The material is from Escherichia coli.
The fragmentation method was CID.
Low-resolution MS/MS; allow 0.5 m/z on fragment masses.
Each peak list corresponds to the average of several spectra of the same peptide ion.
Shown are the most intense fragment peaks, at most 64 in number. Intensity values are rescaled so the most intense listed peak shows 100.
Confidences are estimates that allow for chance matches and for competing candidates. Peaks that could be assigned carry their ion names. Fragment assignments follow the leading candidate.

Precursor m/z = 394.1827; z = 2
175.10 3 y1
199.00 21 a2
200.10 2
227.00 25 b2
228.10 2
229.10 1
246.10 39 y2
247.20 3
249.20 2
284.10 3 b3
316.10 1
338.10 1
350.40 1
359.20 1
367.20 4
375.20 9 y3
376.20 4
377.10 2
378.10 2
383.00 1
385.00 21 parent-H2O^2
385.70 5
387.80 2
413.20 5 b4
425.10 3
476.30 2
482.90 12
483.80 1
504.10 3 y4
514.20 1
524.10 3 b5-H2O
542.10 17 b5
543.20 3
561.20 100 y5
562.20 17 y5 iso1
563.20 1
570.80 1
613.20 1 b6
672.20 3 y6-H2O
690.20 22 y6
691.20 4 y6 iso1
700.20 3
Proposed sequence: PEGEEAR
Probability correct: 99%
Also possible: none
PTMs: none | Chemical formula: C31H50N10O14 | Calculated monoisotopic mass: 786.3508 Da | Share of listed intensity explained: 83% | Bonds covered: 6 of 6 | From protein: NADP-dependent malic enzyme (maeB, P76558) | Position in protein: 448-454 | Species: Escherichia coli | Order not shown by the fragments: none